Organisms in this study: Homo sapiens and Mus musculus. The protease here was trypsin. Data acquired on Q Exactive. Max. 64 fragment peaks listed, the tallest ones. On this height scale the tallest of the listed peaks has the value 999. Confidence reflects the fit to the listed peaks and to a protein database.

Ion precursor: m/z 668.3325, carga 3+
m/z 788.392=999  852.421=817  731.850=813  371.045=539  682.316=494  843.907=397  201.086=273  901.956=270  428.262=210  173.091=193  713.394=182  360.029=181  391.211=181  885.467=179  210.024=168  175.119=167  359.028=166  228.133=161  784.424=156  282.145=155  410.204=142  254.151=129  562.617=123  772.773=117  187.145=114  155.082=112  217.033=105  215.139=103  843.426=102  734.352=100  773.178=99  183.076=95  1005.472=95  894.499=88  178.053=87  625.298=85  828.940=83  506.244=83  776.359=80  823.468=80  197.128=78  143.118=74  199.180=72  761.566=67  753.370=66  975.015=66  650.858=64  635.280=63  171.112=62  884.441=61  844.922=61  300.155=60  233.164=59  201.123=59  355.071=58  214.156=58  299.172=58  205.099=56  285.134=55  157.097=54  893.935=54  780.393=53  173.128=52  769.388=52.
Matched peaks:
143.12: int AV-28
171.11: int AV
173.09: a2
175.12: y1
183.08: b2-18
201.09: b2
228.13: int VQ
282.15: b3-18
299.17: int AVQ
300.16: b3
391.21: y3
410.20: b4-18
625.30: y10^2
635.28: y5
682.32: y11^2
731.85: y12^2
734.35: y6
788.39: y13^2
843.91: y14-17^2
852.42: y14^2
901.96: y15^2
Proposed sequence: EAVQLVNTREEVEDLCR
Confidence in the match: 99%
Modified residues: none
Elemental formula: C82H139N25O31S
Share of listed intensity explained: 56%
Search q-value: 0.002
From protein: Delta-1-pyrroline-5-carboxylate synthase (ALDH18A1, P54886)
Organism: Homo sapiens
Measured neutral mass: 2001.976 Da